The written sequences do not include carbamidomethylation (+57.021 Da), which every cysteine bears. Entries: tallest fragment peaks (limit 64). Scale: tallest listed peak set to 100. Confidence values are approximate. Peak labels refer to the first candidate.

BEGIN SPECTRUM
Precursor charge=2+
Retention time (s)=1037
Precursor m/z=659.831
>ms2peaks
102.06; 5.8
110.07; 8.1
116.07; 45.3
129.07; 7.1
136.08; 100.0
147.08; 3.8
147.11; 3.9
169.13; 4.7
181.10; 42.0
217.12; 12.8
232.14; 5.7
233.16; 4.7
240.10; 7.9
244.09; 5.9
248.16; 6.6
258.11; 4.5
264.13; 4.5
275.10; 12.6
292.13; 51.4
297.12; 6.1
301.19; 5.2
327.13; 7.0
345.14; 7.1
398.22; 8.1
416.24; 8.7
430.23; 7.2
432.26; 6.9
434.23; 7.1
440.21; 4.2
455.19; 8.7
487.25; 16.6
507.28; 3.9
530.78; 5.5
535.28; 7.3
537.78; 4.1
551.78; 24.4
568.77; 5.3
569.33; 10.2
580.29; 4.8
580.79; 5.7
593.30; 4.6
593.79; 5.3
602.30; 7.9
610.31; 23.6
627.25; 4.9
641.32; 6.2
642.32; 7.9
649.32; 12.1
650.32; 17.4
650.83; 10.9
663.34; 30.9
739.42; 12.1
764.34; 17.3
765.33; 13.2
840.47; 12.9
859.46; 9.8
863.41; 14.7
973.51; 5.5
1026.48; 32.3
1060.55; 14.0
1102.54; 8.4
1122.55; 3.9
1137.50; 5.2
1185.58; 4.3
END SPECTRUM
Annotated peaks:
116.07 y1+ +P
217.12 y2+ +T
398.22 b3+ +IFH
535.28 b4+ +H
663.34 b5+ +Q
859.46 b7+ +PV
430.23 b7++
973.51 b8+ +N
487.25 b8++
1102.54 b9+ +E
551.78 b9++
602.30 b10++ +T
1185.58 b10-H2O+
593.30 b10-H2O++
593.79 b10-NH3++
233.16 a2+
507.28 a4+
650.83 precursor-H2O++
327.13 internal-NET-H2O
345.14 internal-NET
440.21 internal-PVNE
102.06 E immonium
110.07 H immonium
Candidate: IFHHQPVNETP
ID confidence: secure, 99%
PTMs: none; Monoisotopic mass: 1317.6466 Da; Bond coverage: 7 of 10; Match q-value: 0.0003; Observed mass: 1317.647 Da
Probable second peptide in the scan: YQYVDTNGETK (2+, m/z 659.30): y1+ 147.11, y2+ 248.16, b2+ 292.13, y4+ 434.23, b3+ 455.19, y6+ 649.32, y7+ 764.34, y8+ 863.41, y9+ 1026.48

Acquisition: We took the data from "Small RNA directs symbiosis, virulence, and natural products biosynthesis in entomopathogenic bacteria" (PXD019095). Taxon: Photorhabdus laumondii. Peptides were generated by digestion with trypsin. Acquired on Q Exactive.